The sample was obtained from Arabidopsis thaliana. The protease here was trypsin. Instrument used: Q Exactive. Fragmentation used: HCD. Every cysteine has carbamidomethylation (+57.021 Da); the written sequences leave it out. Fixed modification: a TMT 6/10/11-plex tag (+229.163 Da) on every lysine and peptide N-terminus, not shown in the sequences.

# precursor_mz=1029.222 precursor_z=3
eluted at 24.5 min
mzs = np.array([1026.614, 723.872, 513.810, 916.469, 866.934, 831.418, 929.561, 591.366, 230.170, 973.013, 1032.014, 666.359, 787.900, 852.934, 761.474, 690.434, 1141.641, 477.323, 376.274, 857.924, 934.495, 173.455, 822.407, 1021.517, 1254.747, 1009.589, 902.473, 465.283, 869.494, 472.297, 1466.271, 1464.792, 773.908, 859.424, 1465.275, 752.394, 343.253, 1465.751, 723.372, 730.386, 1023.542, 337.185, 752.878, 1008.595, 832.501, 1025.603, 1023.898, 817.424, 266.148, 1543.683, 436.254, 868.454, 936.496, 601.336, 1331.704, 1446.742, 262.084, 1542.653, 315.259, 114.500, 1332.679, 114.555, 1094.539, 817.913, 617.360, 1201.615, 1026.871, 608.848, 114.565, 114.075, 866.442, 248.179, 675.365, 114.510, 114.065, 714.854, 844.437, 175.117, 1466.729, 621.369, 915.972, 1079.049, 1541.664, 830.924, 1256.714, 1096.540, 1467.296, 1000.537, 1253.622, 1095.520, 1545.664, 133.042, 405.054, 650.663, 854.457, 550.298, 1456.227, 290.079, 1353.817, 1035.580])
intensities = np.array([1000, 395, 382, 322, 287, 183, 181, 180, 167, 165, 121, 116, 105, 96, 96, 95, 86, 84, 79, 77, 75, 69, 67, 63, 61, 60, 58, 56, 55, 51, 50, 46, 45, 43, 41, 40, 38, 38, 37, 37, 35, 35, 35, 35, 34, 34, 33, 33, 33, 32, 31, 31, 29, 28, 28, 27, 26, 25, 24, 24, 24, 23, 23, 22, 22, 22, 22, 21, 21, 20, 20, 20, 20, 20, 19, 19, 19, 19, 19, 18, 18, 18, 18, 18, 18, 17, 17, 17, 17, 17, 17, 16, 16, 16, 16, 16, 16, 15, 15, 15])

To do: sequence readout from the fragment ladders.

The 3+ precursor ion, m/z 1029.222, has neutral mass 3084.644 Da.

The y-ion series, read from the C-terminus, with a start of 19.018 (water plus a proton):
y1 376.274: +357.256 = K(+229.16)
y2 477.323: +101.049 = T
y3 591.366: +114.043 = N
y4 690.434: +99.068 = V
y5 761.474: +71.040 = A
y6 832.501: +71.027 = A
y7 929.561: +97.060 = P
y8 1026.614: +97.053 = P
y9 1141.641: +115.027 = D
Intact peptide (MH+) less the final y ion: 1944.01 = an unassigned stretch

The b-ion series, read from the N-terminus, with a start of 1.007 (one proton):
b1 343.253: +342.246 = L/I with the terminal +229.16
b2 472.297: +129.044 = E
b3 601.336: +129.039 = E
b4 730.386: +129.050 = E
b5 859.424: +129.038 = E
b7 1331.704: +472.280 = a mass that would fit D + K(+229.16)
b8 1446.742: +115.038 = D

b 1446.742 plus y 1141.641 differs from the neutral mass plus two protons by 498.28 = an unassigned stretch

That gives LEEEE<gap 472.280>D<gap 498.28>DPPAAVNTK; these steps do not settle the rest. Read L as L or I.

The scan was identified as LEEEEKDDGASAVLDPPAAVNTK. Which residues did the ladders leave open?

472.280 Da is K[TMT6plex]D, whose residues add up to 472.285.
498.28 Da is GASAVL, whose residues add up to 498.280.
The whole peptide comes to 3084.644 Da, against 3084.644 measured.

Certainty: 0.99
Peak identities:
- 376.274: y1 +K
- 477.323: y2 +T
- 591.366: y3 +N
- 690.434: y4 +V
- 761.474: y5 +A
- 832.501: y6 +A
- 929.561: y7 +P
- 465.283: y7^2
- 1026.614: y8 +P
- 513.810: y8^2
- 1141.641: y9 +D
- 343.253: b1 +L
- 472.297: b2 +E
- 601.336: b3 +E
- 730.386: b4 +E
- 859.424: b5 +E
- 608.848: b6^2 +K
- 1331.704: b7 +D
- 666.359: b7^2
- 1446.742: b8 +D
- 723.872: b8^2
- 787.900: b10^2 +GA
- 831.418: b11^2 +S
- 866.934: b12^2 +A
- 916.469: b13^2 +V
- 973.013: b14^2 +L
- 1079.049: b16^2 +DP
- 1008.595: y8-H2O
- 1009.589: y8-NH3
- 822.407: b11-H2O^2
- 857.924: b12-H2O^2
- 1021.517: b15-H2O^2
- 315.259: a1
- 1023.542: precursor-NH3^3
- 266.148: int PPA
- 337.185: int PPAA
- 436.254: int PPAAV
- 550.298: int PPAAVN
- 230.170: whole tag